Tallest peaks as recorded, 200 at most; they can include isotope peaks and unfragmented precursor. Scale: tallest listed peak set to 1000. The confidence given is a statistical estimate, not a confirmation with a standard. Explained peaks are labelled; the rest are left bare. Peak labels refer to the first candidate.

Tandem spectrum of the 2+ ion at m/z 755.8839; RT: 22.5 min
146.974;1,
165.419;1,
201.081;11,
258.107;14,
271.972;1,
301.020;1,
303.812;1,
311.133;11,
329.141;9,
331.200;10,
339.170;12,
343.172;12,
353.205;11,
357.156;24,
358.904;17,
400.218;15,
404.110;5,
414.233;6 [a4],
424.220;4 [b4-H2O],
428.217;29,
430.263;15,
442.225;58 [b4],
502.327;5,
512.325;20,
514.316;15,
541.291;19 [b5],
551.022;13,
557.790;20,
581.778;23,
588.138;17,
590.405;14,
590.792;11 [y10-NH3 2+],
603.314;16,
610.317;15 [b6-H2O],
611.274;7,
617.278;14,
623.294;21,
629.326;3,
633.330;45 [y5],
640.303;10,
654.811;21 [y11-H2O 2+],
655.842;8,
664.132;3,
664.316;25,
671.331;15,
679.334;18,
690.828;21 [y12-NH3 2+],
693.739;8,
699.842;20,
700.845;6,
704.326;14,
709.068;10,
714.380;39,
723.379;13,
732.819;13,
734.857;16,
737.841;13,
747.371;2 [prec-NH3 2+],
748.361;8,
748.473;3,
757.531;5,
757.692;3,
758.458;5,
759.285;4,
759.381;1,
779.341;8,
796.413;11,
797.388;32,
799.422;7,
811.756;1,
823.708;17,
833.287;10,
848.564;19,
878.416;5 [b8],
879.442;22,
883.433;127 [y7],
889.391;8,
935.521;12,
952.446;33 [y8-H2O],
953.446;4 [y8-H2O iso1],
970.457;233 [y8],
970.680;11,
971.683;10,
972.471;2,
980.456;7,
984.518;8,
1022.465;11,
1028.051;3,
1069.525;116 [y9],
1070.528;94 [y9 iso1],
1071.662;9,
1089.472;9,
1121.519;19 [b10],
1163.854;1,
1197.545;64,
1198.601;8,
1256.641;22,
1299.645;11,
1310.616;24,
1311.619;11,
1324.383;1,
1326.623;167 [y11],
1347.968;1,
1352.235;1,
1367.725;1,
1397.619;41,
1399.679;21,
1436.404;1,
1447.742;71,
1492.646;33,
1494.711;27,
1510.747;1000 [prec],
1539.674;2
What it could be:
- LAEQVSSYNESKR: fairly confident
Formula: C63H103N19O24
Monoisotopic mass: 1509.7423 Da
Share of listed intensity explained: 62%
Bonds covered: 6 of 12
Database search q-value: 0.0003
Protein: GPALPP motifs-containing protein 1 (GPALPP1, Q8IXQ4)
Species: Homo sapiens
Order not fixed by the main ion series: L1-A2, E3-Q4, S7-Y8, N9-E10, S11-R13

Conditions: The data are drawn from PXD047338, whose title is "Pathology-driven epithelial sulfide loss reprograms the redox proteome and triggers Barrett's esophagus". Species of origin: Homo sapiens. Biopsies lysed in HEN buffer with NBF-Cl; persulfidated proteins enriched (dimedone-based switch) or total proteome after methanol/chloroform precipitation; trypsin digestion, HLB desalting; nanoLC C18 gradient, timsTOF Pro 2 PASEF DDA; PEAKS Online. Conditions of this sample: material: esophageal biopsy. The proteins were cleaved with trypsin. Analysis was carried out on timsTOF Pro 2.